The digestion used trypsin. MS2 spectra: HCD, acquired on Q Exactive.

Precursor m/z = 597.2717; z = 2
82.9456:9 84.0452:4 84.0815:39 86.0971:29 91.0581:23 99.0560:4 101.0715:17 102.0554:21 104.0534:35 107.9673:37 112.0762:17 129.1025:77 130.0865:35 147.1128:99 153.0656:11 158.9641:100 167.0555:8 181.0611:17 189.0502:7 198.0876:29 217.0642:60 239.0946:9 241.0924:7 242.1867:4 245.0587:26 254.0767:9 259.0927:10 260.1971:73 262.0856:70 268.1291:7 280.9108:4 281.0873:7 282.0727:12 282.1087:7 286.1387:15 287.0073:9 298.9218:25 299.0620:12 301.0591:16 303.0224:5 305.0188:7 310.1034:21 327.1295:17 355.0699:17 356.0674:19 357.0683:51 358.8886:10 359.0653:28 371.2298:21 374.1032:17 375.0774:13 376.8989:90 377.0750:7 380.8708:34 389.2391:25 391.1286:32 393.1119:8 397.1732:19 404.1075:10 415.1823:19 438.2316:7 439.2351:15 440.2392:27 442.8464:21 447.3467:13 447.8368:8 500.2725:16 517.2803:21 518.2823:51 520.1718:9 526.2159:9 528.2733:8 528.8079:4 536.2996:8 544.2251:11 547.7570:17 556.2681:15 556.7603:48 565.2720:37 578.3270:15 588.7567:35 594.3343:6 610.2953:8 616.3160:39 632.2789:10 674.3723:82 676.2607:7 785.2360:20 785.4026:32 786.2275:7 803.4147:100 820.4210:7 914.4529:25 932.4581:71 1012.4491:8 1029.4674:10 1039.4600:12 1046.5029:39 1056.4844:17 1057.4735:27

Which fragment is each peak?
{"803.4147": "y6", "147.1128": "y1", "674.3723": "y5", "129.1025": "y1-18", "260.1971": "y2", "932.4581": "y7", "262.0856": "b2", "518.2823": "y4", "84.0815": "immonium K-17", "1046.5029": "y8", "565.2720": "p-64(2+)", "130.0865": "y1-17", "588.7567": "p-17(2+)", "104.0534": "immonium M", "391.1286": "b3", "785.4026": "y6-18", "198.0876": "b2-64", "86.0971": "immonium L/I", "245.0587": "b2-17", "389.2391": "y3", "914.4529": "y7-18", "102.0554": "immonium E", "371.2298": "y3-18", "397.1732": "int(EEK[Formyl]-18)", "415.1823": "int(EEK[Formyl])", "327.1295": "b3-64", "374.1032": "b3-17", "500.2725": "y4-18", "544.2251": "int(EEK[Formyl]E)", "1029.4674": "y8-17", "520.1718": "b4", "676.2607": "b5", "242.1867": "y2-18", "84.0452": "immonium E-18"}

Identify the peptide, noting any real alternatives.
M[Oxidation]NEEK[Formyl]EELK (fairly confident)